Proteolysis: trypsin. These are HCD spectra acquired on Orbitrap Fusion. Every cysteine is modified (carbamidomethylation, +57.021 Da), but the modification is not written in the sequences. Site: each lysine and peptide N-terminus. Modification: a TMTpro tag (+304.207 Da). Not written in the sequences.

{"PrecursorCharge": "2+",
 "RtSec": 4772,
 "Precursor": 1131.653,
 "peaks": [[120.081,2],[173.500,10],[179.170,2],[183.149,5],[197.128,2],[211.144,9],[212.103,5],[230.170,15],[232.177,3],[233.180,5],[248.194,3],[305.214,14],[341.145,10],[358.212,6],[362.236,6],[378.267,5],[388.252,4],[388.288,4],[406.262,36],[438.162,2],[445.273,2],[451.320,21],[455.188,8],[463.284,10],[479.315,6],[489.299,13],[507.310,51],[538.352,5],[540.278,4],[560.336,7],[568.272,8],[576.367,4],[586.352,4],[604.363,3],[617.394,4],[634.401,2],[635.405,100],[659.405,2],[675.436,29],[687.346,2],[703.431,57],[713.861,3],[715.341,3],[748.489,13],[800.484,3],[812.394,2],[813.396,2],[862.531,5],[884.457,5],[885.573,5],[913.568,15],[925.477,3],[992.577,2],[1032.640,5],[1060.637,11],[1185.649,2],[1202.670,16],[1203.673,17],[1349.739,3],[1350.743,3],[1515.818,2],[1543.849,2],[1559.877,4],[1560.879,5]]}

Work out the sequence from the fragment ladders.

The 2+ precursor ion, m/z 1131.653, has neutral mass 2261.291 Da.

y ladder, read from the C-terminal end, beginning with water plus a proton (19.018):
y1 451.320: +432.302 = K(+304.21)
y2 538.352: +87.032 = S
y3 635.405: +97.053 = P
y4 748.489: +113.084 = L/I
y5 862.531: +114.042 = N
y(n) 1202.670: +340.139 = residues left unassigned
y(n) 1349.739: +147.069 = F
y(n) 1559.877: +210.138 = a gap, perhaps L/I + P
Intact peptide (MH+) less the final y ion: 702.42 = residues left unassigned

With a proton (1.007) as the starting point, the b ladder from the N-terminus reads:
b1 406.262: +405.255 = T with the terminal +304.21
b2 507.310: +101.048 = T
b3 604.363: +97.053 = P
b4 703.431: +99.068 = V
b5 800.484: +97.053 = P
b6 913.568: +113.084 = L/I
b7 1060.637: +147.069 = F

The steps fix TTPVPLF(340.139 Da)NLPSK, where a mass stands for residues that they leave open. L = Leu or Ile.

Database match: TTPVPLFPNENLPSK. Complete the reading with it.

PNE weighs 340.138, for the gap of 340.139.
Whole peptide: calculated 2261.292 Da, measured 2261.291.

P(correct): 99%
Annotated peaks: 635.405 y3; 703.431 b4; 507.310 b2; 406.262 b1; 675.436 a4; 451.320 y1; 1203.673 y8 13C; 1202.670 y8; 913.568 b6; 305.214 cleaved tag; 748.489 y4; 489.299 b2-H2O; 1060.637 b7; 341.145 int PNE; 211.144 int PL; 455.188 int PNEN; 568.272 int PNENL; 479.315 a2; 358.212 int PLF; 1560.879 y11 13C; 378.267 a1; 1032.640 a7; 862.531 y5; 212.103 int PN; 183.149 int PL-CO; 885.573 a6; 538.352 y2; 586.352 b3-H2O; 617.394 y3-H2O; 576.367 a3; 1559.877 y11; 1350.743 y9 13C; 1349.739 y9; 604.363 b3; 800.484 b5; 120.081 Imm-F; 1185.649 y8-NH3; 197.128 int PV